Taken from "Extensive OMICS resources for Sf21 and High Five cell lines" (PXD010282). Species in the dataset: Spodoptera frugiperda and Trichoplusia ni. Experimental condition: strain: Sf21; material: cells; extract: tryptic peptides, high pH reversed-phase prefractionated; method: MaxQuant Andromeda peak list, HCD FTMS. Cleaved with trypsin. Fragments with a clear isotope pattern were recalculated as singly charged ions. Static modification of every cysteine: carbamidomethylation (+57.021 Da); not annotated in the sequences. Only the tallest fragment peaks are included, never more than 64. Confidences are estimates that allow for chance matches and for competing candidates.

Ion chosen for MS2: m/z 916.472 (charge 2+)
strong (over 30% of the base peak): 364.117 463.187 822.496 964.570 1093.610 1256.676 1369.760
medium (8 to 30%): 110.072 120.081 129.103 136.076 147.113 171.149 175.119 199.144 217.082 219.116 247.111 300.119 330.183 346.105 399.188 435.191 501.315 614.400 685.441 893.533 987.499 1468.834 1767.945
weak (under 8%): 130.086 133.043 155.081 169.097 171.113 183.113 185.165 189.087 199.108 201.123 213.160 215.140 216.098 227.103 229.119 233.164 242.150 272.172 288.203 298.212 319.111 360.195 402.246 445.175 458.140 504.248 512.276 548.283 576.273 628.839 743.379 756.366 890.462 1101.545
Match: SEM[+15.9949]VIYEAAHAIVNLR (0.99)
Modifications: oxidation on M3 | Intensity explained: 72% | Cleavages seen: 14 of 15 | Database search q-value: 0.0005 | Neutral mass: 1830.929 Da | Residues the ladder does not order: S1-E2
Marked peaks: 110.072 immonium H, 136.076 immonium Y, 175.119 y1, 185.165 int(VI-CO), 189.087 a2, 213.160 int(VI), 217.082 b2, 219.116 int(M[+15.9949]V-CO), 247.111 int(M[+15.9949]V), 288.203 y2, 300.119 b3-CH4SO, 346.105 b3-H2O, 360.195 int(M[+15.9949]VI), 364.117 b3, 399.188 b4-CH4SO, 402.246 y3, 435.191 a4, 445.175 b4-H2O, 463.187 b4, 501.315 y4, 512.276 b5-CH4SO, 576.273 b5, 614.400 y5, 628.839 y11++, 685.441 y6, 822.496 y7, 893.533 y8, 964.570 y9, 1093.610 y10, 1256.676 y11, 1369.760 y12, 1468.834 y13